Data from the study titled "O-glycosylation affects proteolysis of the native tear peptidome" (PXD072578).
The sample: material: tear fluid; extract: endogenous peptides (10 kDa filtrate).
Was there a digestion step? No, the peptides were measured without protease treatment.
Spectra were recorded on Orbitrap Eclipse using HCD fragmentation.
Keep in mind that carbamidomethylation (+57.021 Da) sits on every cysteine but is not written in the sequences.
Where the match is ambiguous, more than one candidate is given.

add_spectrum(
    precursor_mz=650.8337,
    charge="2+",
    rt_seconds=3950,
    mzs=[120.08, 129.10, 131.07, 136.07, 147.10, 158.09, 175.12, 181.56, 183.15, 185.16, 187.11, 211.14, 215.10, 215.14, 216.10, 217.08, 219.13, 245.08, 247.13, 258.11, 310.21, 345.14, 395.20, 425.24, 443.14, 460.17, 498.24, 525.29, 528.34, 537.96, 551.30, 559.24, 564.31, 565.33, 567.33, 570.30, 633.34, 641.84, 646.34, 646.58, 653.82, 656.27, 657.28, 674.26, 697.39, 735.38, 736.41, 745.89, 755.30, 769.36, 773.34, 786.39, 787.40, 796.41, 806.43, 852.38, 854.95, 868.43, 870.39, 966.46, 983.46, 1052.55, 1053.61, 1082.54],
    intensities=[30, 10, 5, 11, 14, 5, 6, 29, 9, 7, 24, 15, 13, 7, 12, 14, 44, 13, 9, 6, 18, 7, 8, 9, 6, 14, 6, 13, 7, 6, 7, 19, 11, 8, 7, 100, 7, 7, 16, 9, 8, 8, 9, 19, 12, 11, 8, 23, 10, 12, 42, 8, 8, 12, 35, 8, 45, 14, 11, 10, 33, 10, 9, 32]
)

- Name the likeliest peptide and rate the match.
  * DVSQEDVPLVIS [0.99]

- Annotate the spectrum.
  187.11 [a2]; 215.10 [b2]; 219.13 [y2]; 310.21 [int. VPL]; 425.24 [int. DVPL]; 460.17 [int. SQED]; 528.34 [y5]; 559.24 [b5]; 641.84 [precursor-H2O++]; 674.26 [b6]; 773.34 [b7]; 852.38 [b8-H2O]; 870.39 [b8]; 966.46 [b9-NH3]; 983.46 [b9]; 1082.54 [b10]

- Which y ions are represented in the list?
  y2 and y5.

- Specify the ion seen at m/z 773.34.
  The peak at m/z 773.34 comes from b7, that is, the first 7 residues (DVSQEDV), charge 1+.

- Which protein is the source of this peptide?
  Salivary acidic proline-rich phosphoprotein 1/2 (PRH1, P02810), residues 22 to 33.